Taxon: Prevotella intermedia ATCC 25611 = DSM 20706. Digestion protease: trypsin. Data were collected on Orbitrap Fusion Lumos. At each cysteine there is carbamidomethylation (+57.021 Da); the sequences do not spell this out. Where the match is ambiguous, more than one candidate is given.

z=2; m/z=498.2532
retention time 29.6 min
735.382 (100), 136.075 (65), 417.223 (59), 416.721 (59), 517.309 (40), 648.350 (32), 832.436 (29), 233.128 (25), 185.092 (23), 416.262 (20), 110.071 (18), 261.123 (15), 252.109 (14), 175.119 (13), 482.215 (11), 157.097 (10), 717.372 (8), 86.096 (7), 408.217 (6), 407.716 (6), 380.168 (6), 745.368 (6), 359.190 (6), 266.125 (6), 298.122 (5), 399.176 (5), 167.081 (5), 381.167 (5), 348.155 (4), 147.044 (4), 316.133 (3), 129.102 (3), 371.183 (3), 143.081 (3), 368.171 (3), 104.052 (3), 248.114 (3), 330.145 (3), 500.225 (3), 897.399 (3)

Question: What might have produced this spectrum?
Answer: YPSMTGALR - 0.99

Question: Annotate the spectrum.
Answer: y1 (175.119), y4 (416.262), y5 (517.309), y6 (648.350), y7 (735.382), y8 (832.436), y8^2 (416.721), b2 (261.123), b3 (348.155), y7-H2O (717.372), y7-H2O^2 (359.190), y8-H2O^2 (407.716), b3-H2O (330.145), a2 (233.128), internal PS-CO (157.097), internal PS-H2O (167.081), internal PS (185.092), internal PSM-H2O (298.122), internal PSM (316.133), imm(L/I) (86.096), imm(M) (104.052), imm(Y) (136.075), y8-H2O^2 M+1 (408.217), y8^2 M+1 (417.223)

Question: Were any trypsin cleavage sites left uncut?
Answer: None present.

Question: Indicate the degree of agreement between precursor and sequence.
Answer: Calculated m/z: 498.2526; error: +1.3 ppm.

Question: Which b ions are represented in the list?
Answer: b2 and b3.

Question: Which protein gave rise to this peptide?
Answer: Uroporphyrinogen-III synthase (CTI18_02465, A0A2G8IA17), residues 233 to 241 (shared; other genes: 6).